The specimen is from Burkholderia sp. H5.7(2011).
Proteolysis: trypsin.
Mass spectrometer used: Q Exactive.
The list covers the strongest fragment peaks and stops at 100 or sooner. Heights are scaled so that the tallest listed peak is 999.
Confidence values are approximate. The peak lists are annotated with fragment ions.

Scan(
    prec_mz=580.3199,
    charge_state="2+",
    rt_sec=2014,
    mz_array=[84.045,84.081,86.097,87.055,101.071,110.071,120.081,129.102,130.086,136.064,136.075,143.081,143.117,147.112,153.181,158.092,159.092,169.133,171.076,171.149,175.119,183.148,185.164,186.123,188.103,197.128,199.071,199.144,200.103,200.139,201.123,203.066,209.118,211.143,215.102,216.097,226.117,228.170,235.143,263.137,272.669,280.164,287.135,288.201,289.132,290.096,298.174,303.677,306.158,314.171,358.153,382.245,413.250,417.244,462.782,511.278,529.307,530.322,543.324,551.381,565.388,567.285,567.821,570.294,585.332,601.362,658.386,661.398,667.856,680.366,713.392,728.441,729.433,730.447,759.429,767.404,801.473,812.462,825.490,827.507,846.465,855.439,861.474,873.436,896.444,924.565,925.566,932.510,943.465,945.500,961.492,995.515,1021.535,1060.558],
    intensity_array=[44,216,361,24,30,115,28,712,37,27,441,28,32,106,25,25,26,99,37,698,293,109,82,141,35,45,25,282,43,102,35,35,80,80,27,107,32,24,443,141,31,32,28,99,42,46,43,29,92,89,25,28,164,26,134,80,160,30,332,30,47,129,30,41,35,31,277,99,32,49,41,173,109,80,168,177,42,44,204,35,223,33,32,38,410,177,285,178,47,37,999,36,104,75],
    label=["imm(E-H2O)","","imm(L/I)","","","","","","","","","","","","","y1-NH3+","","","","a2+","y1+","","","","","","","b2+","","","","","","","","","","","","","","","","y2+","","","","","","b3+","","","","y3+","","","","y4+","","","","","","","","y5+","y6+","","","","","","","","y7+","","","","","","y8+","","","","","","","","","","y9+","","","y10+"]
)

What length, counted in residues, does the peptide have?
It contains 11 residues.

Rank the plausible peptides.
1. VVDSTGALELR: confident
Probably mixed in: NTAKPISVPVGKPTLGR (3+, m/z 579.01): b2+ = 216.097, b3+ = 287.135, y5+ = 543.324, y7+ = 728.441, y8+ = 827.507, y9+ = 924.565